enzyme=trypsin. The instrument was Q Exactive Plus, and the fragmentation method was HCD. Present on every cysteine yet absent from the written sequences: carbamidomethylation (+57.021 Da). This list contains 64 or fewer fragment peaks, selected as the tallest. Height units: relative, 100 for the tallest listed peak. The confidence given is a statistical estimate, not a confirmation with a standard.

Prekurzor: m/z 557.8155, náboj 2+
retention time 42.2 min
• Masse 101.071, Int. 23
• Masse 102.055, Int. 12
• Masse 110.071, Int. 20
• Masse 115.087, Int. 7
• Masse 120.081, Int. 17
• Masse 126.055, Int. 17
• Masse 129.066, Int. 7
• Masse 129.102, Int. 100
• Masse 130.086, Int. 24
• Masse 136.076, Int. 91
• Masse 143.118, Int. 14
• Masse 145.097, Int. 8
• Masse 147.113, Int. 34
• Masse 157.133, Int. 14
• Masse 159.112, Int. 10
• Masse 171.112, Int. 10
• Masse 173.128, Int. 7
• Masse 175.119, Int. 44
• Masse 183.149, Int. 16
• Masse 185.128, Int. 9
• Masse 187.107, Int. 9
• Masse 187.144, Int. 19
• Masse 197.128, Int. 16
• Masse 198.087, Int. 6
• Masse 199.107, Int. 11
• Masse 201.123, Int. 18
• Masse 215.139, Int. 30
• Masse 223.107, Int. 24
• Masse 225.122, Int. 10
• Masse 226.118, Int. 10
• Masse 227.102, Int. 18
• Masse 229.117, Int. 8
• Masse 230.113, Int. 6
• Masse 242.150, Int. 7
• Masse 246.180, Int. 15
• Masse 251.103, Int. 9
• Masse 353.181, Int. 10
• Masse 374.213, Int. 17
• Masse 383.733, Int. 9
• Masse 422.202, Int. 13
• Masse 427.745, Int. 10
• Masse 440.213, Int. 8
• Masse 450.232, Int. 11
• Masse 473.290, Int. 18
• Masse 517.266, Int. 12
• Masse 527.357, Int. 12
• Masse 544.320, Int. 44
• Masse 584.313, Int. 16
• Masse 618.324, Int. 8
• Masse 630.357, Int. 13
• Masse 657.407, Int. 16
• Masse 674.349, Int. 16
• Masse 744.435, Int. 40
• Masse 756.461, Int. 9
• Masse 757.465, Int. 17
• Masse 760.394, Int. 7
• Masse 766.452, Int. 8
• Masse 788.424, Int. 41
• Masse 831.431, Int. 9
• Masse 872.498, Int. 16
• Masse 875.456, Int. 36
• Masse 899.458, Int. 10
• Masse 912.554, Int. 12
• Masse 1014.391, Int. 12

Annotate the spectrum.
175.119,y1
544.320,y5
744.435,y7
215.139,a2
101.071,imm(Q)
473.290,y4
374.213,y3
657.407,y6
872.498,y8
102.055,a1
225.122,b2-H2O
427.745,y8-H2O++
353.181,b3-H2O
440.213,b4-H2O
242.150,int. AVA

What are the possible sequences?
ELQSLAVAQR
Assignment confidence: 99%

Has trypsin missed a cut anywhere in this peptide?
None were missed.